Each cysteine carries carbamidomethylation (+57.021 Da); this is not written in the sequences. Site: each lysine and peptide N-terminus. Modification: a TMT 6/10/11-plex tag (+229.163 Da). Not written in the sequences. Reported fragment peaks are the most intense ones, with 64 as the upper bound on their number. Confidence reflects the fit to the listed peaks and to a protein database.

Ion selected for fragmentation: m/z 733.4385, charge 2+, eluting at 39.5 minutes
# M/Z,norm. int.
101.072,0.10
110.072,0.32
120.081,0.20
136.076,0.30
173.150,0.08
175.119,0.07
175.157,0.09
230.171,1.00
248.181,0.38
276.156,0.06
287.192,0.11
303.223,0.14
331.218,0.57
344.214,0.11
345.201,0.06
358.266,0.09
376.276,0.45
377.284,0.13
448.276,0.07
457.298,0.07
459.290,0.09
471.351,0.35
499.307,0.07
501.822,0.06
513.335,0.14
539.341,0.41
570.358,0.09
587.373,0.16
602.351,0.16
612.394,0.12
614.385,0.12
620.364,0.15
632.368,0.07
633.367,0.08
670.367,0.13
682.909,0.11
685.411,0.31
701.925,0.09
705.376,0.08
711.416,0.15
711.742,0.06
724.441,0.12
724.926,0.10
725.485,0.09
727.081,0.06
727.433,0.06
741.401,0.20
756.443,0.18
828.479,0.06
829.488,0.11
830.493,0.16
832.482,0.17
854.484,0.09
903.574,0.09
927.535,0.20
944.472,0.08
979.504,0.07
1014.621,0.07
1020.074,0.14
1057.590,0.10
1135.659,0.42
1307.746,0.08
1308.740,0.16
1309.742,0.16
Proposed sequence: TPALISDYK
Confidence: almost certain, 99%
Competing matches: none
Elemental formula: C62[13C]8H114N12[15N]2O19
Calculated monoisotopic mass: 1464.8594 Da
Precursor mass error: +2.1 ppm
Intensity explained: 42%
Bonds covered: 6 of 8
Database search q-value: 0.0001
Protein: DNA topoisomerase 2 (Top2b, A0A8I5Y7L4)
Protein positions: 959-967
Measured neutral mass: 1464.862 Da
Stretches of unproven order: P2-A3, S6-D7
Peaks accounted for: 230.17 [intact tag], 331.22 [b1], 376.28 [y1], 1135.66 [y8], 539.34 [y2], 136.08 [imm. Y], 927.54 [b7], 741.40 [y4], 303.22 [a1], 612.39 [b4], 724.44 [precursor-H2O++], 724.93 [precursor-NH3++], 358.27 [y1-H2O], 854.48 [y5], 725.49 [b5], 499.31 [b3]

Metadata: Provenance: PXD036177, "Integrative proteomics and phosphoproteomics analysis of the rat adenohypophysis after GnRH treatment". The sample was prepared from Rattus norvegicus. Sample details: material: adenohypophysis; multiplexed conditions: negative control and GnRH (gonadorelin) treated. The digestion used trypsin. Run on Q Exactive HF, fragmented with HCD.